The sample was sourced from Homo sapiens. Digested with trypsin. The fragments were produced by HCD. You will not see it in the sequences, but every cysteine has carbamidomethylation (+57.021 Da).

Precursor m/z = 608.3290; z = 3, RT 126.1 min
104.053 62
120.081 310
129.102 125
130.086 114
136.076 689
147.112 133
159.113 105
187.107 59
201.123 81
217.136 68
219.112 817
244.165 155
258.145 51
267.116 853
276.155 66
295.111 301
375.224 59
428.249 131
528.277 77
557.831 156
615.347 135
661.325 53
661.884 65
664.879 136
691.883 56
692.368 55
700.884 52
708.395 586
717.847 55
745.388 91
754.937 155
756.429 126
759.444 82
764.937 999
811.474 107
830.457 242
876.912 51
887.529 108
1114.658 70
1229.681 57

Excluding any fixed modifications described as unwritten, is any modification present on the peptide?
No, nothing to report.

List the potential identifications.
YMLSVDNLKLRDVEK
ID confidence: almost certain, 99%
Other possibilities: nothing close

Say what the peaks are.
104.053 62 immonium M
120.081 310 unknown
129.102 125 y1-H2O
130.086 114 y1-NH3
136.076 689 immonium Y
147.112 133 y1
159.113 105 SV-CO internal
187.107 59 SV internal
201.123 81 LS internal
217.136 68 unknown
219.112 817 unknown
244.165 155 unknown
258.145 51 y2-H2O
267.116 853 a2
276.155 66 y2
295.111 301 b2
375.224 59 y3
428.249 131 unknown
528.277 77 unknown
557.831 156 y9^2
615.347 135 y10^2
661.325 53 unknown
661.884 65 unknown
664.879 136 y11^2
691.883 56 unknown
692.368 55 unknown
700.884 52 unknown
708.395 586 y12^2
717.847 55 unknown
745.388 91 unknown
754.937 155 unknown
756.429 126 y13-NH3^2
759.444 82 unknown
764.937 999 y13^2
811.474 107 unknown
830.457 242 y14^2
876.912 51 unknown
887.529 108 y7
1114.658 70 y9
1229.681 57 y10

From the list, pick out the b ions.
b2.

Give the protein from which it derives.
Dynamin-1 (DNM1, Q05193), residues 563 to 577.